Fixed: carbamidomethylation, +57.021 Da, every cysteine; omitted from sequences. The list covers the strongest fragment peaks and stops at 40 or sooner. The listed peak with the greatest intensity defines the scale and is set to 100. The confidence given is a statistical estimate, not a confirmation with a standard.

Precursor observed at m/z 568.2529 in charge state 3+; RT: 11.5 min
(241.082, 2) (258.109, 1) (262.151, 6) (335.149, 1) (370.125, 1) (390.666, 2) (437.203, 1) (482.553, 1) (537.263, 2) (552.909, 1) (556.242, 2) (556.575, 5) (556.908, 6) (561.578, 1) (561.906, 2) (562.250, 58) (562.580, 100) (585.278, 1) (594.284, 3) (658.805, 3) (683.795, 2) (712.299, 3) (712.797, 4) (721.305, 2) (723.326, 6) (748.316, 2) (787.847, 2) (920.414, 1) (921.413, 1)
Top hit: QEEENSICKAHDSR 99%
Molecular formula: C66H107N23O28S; Theoretical neutral mass: 1701.7377 Da; Intensity explained: 88%; Bond coverage: 8 of 13; Observed mass: 1701.737 Da; Order not shown by the fragments: S6-I7, C8-K9, A10-D12, S13-R14
Marked peaks:
262.151	y2
585.278	y5
437.203	y7^2
537.263	y9^2
594.284	y10^2
658.805	y11^2
723.326	y12^2
482.553	y12^3
787.847	y13^2
258.109	b2
721.305	b12^2
241.082	b2-17
370.125	b3-17
712.299	b12-18^2
712.797	b12-17^2
562.250	precursor-18^3
562.580	precursor-17^3

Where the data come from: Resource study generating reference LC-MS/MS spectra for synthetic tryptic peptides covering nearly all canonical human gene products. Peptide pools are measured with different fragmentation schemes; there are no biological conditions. Recorded for this sample: run type: standard. The method of fragmentation was HCD. The sample consists of synthetic peptides.